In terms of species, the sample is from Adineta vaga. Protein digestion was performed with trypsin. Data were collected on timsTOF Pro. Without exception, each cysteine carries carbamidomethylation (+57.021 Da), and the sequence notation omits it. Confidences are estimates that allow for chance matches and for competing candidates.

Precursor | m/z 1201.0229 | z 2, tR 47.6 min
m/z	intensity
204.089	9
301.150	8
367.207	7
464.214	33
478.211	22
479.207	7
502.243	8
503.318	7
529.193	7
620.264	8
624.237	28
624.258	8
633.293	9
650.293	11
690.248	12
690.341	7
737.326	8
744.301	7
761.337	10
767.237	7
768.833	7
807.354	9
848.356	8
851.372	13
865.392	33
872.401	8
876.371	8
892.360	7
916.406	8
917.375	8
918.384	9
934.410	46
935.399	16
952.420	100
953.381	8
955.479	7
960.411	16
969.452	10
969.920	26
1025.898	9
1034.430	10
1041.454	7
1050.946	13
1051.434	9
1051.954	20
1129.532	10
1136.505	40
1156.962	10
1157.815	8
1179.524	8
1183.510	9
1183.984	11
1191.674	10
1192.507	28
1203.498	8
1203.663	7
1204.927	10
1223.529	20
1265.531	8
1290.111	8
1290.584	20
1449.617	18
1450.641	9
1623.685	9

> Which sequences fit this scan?
NSVYWQSSPESPSTNLSDCSR, probability 99%

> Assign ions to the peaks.
624.237 → y5
737.326 → y6
851.372 → y7
1136.505 → y10
1223.529 → y11
768.833 → y14(2+)
1623.685 → y15
876.371 → y16(2+)
1050.946 → y18(2+)
301.150 → b3
464.214 → b4
650.293 → b5
865.392 → b7
952.420 → b8
1265.531 → b11
1449.617 → b13
960.411 → y17-18(2+)
761.337 → b6-17
848.356 → b7-17
934.410 → b8-18
935.399 → b8-17
1192.507 → p-17(2+)
478.211 → internal-YWQ

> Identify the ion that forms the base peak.
m/z: 952.420 | Ion: b8 | Description: the first 8 residues (NSVYWQSS), charge 1+

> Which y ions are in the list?
y5, y6, y7, y10, y11, y14, y15, y16 and y18.